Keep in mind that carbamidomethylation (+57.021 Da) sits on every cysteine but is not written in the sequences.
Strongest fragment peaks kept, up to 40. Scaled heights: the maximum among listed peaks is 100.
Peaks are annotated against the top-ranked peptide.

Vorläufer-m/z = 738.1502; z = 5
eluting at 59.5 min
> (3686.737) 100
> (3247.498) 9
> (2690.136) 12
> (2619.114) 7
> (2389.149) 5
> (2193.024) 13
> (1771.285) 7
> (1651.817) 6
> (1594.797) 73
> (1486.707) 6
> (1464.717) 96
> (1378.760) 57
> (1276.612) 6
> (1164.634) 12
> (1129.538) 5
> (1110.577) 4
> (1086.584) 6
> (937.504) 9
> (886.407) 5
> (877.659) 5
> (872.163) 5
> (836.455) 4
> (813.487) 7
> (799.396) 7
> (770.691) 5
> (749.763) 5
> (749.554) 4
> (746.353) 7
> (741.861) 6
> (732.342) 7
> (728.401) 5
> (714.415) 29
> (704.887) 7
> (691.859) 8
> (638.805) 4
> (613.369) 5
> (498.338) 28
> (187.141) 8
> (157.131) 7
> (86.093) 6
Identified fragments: 498.338: y4; 613.369: y5; 714.415: y6; 813.487: y7; 1086.584: y10; 3247.498: y29; 691.859: y13-NH3^2+; 2193.024: y20-NH3; 3686.737: prec
Proposed peptide: ALPGTPNLMHNEDSDEHDEKGDVVSDAVTDPLIR (low)
Observed mass: 3685.715 Da

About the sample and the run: Taxon: Cuniculiplasma divulgatum. Conditions of this sample: strain: S5 (JCM 30642T); material: cells; medium: modified DSMZ medium 88. Proteins were digested with trypsin.